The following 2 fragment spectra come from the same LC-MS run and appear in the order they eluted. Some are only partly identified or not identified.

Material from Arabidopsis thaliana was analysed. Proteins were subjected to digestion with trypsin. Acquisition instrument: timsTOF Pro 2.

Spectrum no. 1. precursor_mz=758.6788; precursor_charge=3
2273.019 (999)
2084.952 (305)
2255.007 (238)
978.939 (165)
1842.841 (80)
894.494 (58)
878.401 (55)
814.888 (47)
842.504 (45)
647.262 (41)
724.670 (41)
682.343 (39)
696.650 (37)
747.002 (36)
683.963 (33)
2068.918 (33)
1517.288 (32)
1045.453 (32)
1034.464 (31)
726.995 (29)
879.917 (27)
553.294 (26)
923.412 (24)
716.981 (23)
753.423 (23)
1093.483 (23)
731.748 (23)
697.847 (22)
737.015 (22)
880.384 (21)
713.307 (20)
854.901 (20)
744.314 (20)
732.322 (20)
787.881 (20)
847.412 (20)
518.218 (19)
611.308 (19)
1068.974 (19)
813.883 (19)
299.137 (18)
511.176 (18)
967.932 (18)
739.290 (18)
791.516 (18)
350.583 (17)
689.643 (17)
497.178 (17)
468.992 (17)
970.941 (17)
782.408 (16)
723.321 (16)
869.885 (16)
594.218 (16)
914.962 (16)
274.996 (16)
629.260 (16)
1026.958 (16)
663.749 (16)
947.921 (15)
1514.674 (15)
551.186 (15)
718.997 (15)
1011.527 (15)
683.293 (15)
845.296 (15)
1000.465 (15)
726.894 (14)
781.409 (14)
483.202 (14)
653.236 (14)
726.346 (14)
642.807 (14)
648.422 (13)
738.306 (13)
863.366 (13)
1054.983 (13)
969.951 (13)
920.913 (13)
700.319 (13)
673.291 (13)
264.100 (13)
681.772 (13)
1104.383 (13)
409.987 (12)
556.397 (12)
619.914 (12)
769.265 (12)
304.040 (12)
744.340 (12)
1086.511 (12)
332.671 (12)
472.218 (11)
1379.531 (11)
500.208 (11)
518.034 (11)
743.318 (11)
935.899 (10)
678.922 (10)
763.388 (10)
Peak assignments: {"553.294": "y4", "682.343": "y5", "781.409": "y6", "894.494": "y7", "642.807": "y10 2+", "700.319": "y11 2+", "813.883": "y13 2+", "878.401": "y14 2+", "1842.841": "y15", "978.939": "y16 2+", "2084.952": "y17", "518.218": "b5", "647.262": "b6", "1379.531": "b12", "332.671": "y5-H2O 2+", "763.388": "y6-H2O", "869.885": "y14-NH3 2+", "969.951": "y16-H2O 2+", "1034.464": "y17-NH3 2+", "299.137": "b3-H2O", "500.208": "b5-H2O", "629.260": "b6-H2O", "743.318": "b7-NH3", "737.015": "precursor-CH4SO 3+", "2273.019": "precursor", "782.408": "y6 isotope"}
Match: TSQNSELNN[Deamidated]M[Oxidation]QDLVEDYKK isolated at M+1
P(correct): 90%
Could also be: none
Calculated monoisotopic mass: 2272.0165 Da
Cleavages seen: 11 of 18
Measured neutral mass: 2273.015 Da (M+1 peak)
Stretches of unproven order: T1-S2, L7-N8, M10-D12, D16-K19

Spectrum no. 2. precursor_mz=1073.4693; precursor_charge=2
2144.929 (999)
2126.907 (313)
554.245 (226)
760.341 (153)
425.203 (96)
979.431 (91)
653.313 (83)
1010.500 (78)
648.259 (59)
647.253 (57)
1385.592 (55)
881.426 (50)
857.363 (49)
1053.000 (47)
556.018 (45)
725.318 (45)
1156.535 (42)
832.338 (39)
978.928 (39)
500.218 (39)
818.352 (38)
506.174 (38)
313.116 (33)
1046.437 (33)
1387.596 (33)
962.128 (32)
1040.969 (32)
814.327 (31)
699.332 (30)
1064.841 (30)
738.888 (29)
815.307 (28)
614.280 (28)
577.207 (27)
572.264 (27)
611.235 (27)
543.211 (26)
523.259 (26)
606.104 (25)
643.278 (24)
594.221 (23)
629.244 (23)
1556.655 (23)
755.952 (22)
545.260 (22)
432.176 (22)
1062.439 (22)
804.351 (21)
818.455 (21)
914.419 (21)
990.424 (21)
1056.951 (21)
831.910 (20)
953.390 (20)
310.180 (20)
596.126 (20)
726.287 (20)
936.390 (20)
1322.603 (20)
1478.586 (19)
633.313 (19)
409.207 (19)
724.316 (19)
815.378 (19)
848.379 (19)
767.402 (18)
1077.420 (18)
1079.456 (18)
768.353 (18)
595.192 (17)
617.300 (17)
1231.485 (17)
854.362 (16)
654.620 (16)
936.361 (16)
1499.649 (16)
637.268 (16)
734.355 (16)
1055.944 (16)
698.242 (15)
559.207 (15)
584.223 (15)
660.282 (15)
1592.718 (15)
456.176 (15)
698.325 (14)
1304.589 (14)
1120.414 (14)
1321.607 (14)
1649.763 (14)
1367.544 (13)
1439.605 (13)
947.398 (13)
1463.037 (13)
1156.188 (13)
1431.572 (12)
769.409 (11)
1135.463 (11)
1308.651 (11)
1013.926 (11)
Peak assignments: {"310.180": "y2", "425.203": "y3", "554.245": "y4", "653.313": "y5", "881.426": "y7", "1385.592": "y11", "978.928": "y16 2+", "760.341": "b7", "1013.926": "y17-NH3 2+", "629.244": "b6-H2O", "857.363": "b8-NH3", "1040.969": "precursor-CH4SO 2+", "2144.929": "precursor", "979.431": "y16 2+ isotope"}
Match: TSQNSELNN[Deamidated]M[Oxidation]QDLVEDYK isolated at M+1
P(correct): 65%
Could also be: TSQN[Deamidated]SELNN[Deamidated]M[Oxidation]QDLVEDYK 10%; none of these 25%
Measured neutral mass: 2144.924 Da (M+1 peak)